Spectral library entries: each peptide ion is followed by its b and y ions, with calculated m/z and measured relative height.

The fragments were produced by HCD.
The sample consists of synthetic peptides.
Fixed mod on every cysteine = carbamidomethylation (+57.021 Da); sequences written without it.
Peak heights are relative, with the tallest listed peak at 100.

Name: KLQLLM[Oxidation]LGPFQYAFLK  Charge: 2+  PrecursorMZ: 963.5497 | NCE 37
BEGIN PEAKS
147.113 (88) <y1+>
242.186 (34) <b2+>
260.197 (96) <y2+>
370.245 (47) <b3+>
407.265 (74) <y3+>
478.302 (68) <y4+>
483.329 (61) <b4+>
596.413 (52) <b5+>
641.366 (49) <y5+>
724.902 (15) <b12++>
743.448 (19) <b6+>
769.424 (36) <y6+>
856.532 (18) <b7+>
913.554 (68) <b8+>
916.493 (13) <y7+>
1013.545 (59) <y8+>
1070.567 (100) <y9+>
1157.675 (19) <b10+>
1183.651 (54) <y10+>
1285.734 (32) <b11+>
1330.686 (12) <y11+>
END PEAKS

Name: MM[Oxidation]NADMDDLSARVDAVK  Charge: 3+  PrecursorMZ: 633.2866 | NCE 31
BEGIN PEAKS
147.113 (37) <y1+>
246.181 (7) <y2+>
279.083 (37) <b2+>
317.218 (20) <y3+>
393.126 (12) <b3+>
432.245 (6) <y4+>
464.163 (7) <b4+>
479.788 (19) <y9++>
531.314 (2) <y5+>
537.301 (16) <y10++>
579.190 (2) <b5+>
594.815 (15) <y11++>
660.335 (35) <y12++>
687.415 (3) <y6+>
717.848 (55) <y13++>
753.367 (44) <y14++>
810.388 (100) <y15++>
845.484 (15) <y8+>
883.906 (17) <y16++>
958.568 (10) <y9+>
1073.595 (9) <y10+>
1188.622 (11) <y11+>
1319.662 (2) <y12+>
1434.689 (2) <y13+>
END PEAKS

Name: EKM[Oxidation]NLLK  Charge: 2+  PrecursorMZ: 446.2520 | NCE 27
BEGIN PEAKS
147.113 (100) <y1+>
258.145 (13) <b2+>
260.197 (41) <y2+>
373.281 (8) <y3+>
381.731 (30) <y6++>
487.324 (21) <y4+>
634.359 (57) <y5+>
745.391 (18) <b6+>
END PEAKS

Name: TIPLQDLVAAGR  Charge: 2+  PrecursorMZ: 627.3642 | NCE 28
BEGIN PEAKS
175.119 (1) <y1+>
215.139 (7) <b2+>
232.140 (1) <y2+>
303.178 (1) <y3+>
312.192 (1) <b3+>
374.215 (4) <y4+>
415.230 (1) <y8++>
471.772 (1) <y9++>
473.283 (4) <y5+>
520.298 (100) <y10++>
576.840 (1) <y11++>
586.367 (3) <y6+>
701.394 (6) <y7+>
829.453 (11) <y8+>
942.537 (3) <y9+>
1039.589 (19) <y10+>
END PEAKS

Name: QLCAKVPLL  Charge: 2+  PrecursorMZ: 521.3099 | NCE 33
BEGIN PEAKS
132.102 (52) <y1+>
242.150 (21) <b2+>
245.186 (22) <y2+>
342.239 (100) <y3+>
399.221 (8) <b7++>
400.739 (2) <y7++>
402.181 (8) <b3+>
441.307 (13) <y4+>
455.763 (11) <b8++>
473.218 (4) <b4+>
569.402 (9) <y5+>
601.313 (3) <b5+>
640.439 (12) <y6+>
700.381 (19) <b6+>
797.434 (3) <b7+>
800.470 (22) <y7+>
910.518 (4) <b8+>
END PEAKS

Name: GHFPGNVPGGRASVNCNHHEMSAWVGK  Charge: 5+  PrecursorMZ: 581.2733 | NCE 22
BEGIN PEAKS
147.113 (2) <y1+>
195.088 (10) <b2+>
204.134 (2) <y2+>
303.203 (2) <y3+>
305.640 (5) <b6++>
342.156 (11) <b3+>
355.174 (12) <b7++>
403.701 (1) <b8++>
496.230 (2) <b5+>
538.773 (1) <b11++>
591.280 (2) <y10++>
610.273 (32) <b6+>
647.351 (2) <y6+>
699.655 (6) <y19+++>
709.342 (15) <b7+>
728.316 (2) <y12++>
732.006 (100) <y20+++>
785.338 (2) <y13++>
END PEAKS

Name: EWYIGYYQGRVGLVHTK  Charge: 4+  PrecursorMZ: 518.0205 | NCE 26
BEGIN PEAKS
147.113 (3) <y1+>
193.113 (1) <y3++>
248.160 (4) <y2+>
316.129 (8) <b2+>
385.219 (3) <y3+>
419.907 (19) <y11+++>
474.261 (10) <y12+++>
479.193 (3) <b3+>
483.796 (33) <y9++>
493.269 (15) <y13+++>
530.963 (13) <y14+++>
547.825 (55) <y10++>
585.318 (3) <y15+++>
629.357 (100) <y11++>
649.298 (8) <b5+>
654.393 (1) <y6+>
710.888 (15) <y12++>
739.399 (78) <y13++>
795.941 (6) <y14++>
812.361 (6) <b6+>
END PEAKS

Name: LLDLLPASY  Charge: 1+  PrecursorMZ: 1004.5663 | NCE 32
BEGIN PEAKS
182.081 (3) <y1+>
227.175 (17) <b2+>
269.113 (18) <y2+>
340.150 (5) <y3+>
342.202 (100) <b3+>
437.203 (76) <y4+>
455.286 (46) <b4+>
550.287 (8) <y5+>
568.370 (6) <b5+>
665.423 (1) <b6+>
736.460 (1) <b7+>
END PEAKS